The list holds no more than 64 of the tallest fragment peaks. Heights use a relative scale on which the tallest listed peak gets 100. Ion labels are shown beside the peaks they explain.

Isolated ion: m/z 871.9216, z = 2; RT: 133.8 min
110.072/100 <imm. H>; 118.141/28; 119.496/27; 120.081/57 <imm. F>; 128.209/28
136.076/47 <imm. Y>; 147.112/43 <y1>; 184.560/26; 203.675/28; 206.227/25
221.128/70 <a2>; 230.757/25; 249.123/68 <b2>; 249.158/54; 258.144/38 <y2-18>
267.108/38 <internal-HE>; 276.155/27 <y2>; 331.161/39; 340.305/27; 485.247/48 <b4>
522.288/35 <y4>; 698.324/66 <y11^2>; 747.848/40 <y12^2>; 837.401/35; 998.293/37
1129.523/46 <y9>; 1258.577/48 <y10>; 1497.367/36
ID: TFVHESIYDEFVEK
Confidence: high
Modified residues: none | Elemental formula: C81H115N17O26 | Calculated mass: 1741.8199 Da | Mass error: +5.0 ppm | Intensity explained: 65% | Bonds covered: 7 of 13 | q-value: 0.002 | Source protein: Aldehyde dehydrogenase domain-containing protein (LOC112281305, A0A2K1KQU3) | Location: 342-355 | Taxon: Physcomitrium patens

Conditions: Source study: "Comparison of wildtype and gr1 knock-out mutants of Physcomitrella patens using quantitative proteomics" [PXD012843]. The sample was sourced from Physcomitrium patens. The sample: material: protonema; treatment: high light; time: 1 h; mixed genotypes: wild type background (plastid roGFP2 sensor line) and gr1 knockout. The digesting enzyme was trypsin. Which instrument and fragmentation? Q Exactive and HCD.